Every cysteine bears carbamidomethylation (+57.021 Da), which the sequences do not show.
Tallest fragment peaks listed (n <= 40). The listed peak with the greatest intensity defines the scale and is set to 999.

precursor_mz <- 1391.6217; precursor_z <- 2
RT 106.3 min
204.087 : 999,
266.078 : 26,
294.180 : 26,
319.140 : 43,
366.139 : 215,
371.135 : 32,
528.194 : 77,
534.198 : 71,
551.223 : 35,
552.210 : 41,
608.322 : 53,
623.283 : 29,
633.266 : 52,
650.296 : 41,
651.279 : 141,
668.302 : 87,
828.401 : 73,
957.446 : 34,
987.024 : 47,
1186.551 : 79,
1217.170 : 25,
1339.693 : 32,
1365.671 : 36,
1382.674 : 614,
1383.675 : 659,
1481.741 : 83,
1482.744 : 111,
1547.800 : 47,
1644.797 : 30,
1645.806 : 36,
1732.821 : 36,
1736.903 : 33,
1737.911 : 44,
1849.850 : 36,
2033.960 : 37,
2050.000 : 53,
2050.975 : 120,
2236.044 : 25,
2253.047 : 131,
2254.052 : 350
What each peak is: nothing assigned
ID: no reliable match

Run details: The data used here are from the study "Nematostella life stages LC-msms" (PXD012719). Biological source: Nematostella vectensis. enzyme=trypsin. MS/MS on Q Exactive, fragmentation by HCD.